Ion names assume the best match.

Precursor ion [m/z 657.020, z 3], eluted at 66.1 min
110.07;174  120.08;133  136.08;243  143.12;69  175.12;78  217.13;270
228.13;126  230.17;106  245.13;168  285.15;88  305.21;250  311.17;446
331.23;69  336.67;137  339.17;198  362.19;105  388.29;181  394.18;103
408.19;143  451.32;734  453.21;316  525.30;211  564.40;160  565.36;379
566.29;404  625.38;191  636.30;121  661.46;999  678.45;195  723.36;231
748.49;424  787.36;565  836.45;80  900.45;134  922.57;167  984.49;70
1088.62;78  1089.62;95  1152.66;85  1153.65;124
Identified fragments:
120.08	imm F
136.08	imm Y
305.21	intact tag
451.32	y1+
525.30	b2+
565.36	y2+
678.45	y3+
723.36	b4-CH4SO+
787.36	b4+
836.45	b5-CH4SO+
900.45	b5+
922.57	y5+
Candidate: [TMTpro]-GYM[Oxidation]DLM[Oxidation]PFINK[TMTpro]
Conf.: almost certain, 99%
Elemental formula: C77[13C]14H143N15[15N]4O24S2; Matched intensity: 38%; Backbone bonds with an ion: 7 of 10; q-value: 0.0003; Order not fixed by the main ion series: G1-Y2, M3-D4, P7-F8

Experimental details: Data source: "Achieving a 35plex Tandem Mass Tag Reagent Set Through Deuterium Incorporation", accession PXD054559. Source organism: Homo sapiens. Sample details: material: cells. Proteins were cut into peptides with trypsin. Fragmented using HCD.